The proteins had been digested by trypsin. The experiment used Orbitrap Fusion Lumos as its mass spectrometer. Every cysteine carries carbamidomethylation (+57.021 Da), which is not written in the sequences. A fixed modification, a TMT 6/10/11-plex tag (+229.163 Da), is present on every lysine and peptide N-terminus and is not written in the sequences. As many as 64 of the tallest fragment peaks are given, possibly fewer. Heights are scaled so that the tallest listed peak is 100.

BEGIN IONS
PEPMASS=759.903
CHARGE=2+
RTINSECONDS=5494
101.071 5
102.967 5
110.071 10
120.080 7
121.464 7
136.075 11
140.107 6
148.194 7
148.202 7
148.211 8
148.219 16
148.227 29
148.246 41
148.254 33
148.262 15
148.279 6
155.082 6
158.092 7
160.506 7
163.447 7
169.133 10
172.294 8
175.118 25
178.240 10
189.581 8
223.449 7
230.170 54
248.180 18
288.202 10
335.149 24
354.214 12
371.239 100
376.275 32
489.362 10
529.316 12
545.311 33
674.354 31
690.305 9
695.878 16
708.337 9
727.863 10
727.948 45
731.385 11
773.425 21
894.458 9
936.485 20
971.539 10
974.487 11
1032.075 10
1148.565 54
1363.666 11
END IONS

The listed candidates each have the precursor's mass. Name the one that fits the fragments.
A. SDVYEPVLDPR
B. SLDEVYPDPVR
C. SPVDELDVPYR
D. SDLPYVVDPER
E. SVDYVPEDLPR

Choice B (SLDEVYPDPVR).

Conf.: very high, 99%
Identified fragments: immonium Y 136.075, y1-NH3 158.092, y1 175.118, tag ion 230.170, y3-NH3 354.214, y3 371.239, b3 545.311, b4 674.354, b5 773.425, b6 936.485, y8 974.487, b8 1148.565